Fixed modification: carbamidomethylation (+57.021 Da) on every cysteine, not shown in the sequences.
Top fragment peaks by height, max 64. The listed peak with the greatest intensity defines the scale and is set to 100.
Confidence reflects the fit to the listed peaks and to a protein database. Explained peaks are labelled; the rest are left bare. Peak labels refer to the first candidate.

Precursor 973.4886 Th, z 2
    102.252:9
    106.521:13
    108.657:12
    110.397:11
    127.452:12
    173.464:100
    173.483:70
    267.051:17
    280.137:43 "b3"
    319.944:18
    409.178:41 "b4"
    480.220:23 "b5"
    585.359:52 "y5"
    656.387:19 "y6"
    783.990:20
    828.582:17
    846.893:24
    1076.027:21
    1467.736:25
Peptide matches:
1. AAHEAGYYNAEIAPIEVK (90%)
PTMs: none | Molecular formula: C88H132N22O28 | Error: +2.3 ppm | Share of listed intensity explained: 32% | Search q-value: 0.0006 | Observed mass: 1944.963 Da

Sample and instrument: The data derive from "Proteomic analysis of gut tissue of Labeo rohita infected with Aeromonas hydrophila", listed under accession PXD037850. Sample species: Labeo rohita. Sample conditions: material: intestine tissue; treatment: vehicle (PBS injection); time: 48 hours post infection. Proteins were cut into peptides with trypsin. Which instrument and fragmentation? Orbitrap Fusion and HCD.